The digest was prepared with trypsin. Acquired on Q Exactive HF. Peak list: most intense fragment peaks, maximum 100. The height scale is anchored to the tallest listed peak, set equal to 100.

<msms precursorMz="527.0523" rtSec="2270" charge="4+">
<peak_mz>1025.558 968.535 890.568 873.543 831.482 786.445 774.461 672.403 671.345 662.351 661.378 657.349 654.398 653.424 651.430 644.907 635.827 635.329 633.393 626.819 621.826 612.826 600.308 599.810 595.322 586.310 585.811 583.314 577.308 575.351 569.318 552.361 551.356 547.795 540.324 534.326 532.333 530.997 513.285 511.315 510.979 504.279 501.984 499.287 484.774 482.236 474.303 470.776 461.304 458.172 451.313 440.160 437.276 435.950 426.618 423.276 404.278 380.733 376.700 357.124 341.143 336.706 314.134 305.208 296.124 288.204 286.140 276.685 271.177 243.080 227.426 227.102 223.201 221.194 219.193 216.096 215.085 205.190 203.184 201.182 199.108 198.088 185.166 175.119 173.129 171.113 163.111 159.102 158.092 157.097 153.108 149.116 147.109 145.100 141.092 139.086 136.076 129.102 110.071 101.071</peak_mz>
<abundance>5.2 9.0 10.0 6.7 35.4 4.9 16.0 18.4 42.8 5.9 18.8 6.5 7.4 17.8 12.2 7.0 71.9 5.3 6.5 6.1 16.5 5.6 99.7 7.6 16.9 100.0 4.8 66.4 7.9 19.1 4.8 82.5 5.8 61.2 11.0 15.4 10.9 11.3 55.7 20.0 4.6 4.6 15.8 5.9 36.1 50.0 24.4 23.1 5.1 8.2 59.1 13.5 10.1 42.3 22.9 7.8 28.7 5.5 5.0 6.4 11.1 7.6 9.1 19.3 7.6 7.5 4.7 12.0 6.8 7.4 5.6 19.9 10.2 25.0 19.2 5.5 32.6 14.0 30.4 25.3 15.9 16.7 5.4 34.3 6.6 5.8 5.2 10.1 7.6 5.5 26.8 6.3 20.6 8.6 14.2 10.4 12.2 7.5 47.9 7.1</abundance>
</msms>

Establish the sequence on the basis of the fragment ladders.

Precursor record: m/z 527.0523 | charge 4+ | neutral mass 2104.180 Da.

y series, read from the C-terminus, beginning at water plus a proton (19.018):
y1 451.313: +432.295 = K(+304.21)
y2 552.361: +101.048 = T
y3 651.430: +99.069 = V
Spacing between the final y ion and MH+: 1453.76 = a gap, left open

b series, N-terminal end first, starting from the mass of a proton (1.007):
b1 404.278: +403.271 = V with the terminal +304.21
b2 532.333: +128.055 = Q
b3 661.378: +129.045 = E
b4 774.461: +113.083 = L/I
b5 831.482: +57.021 = G
b6 968.535: +137.053 = H
b7 1025.558: +57.023 = G

Between the cleavages of b 1025.558 and y 651.430, by the precursor mass: 429.21 = a gap, left open

These steps get as far as (itraq8)-VQELGHG[gap 429.21]VTK(itraq8), leaving the gaps open. L is written for L/I.

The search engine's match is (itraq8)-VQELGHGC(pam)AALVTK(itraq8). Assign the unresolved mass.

429.21 = C(pam)AAL (calculated 429.205)
Peptide mass: 2104.192 Da (calculated).

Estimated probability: 90%
Ion assignments:
- 101.071: Q immonium
- 110.071: H immonium
- 276.685: y2++
- 305.208: whole tag
- 404.278: b1
- 451.313: y1
- 484.774: b6++
- 504.279: b7-H2O++
- 513.285: b7++
- 532.333: b2
- 552.361: y2
- 600.308: b8++
- 626.819: b9-H2O++
- 635.827: b9++
- 651.430: y3
- 661.378: b3
- 671.345: b10++
- 774.461: b4
- 831.482: b5
- 968.535: b6
- 1025.558: b7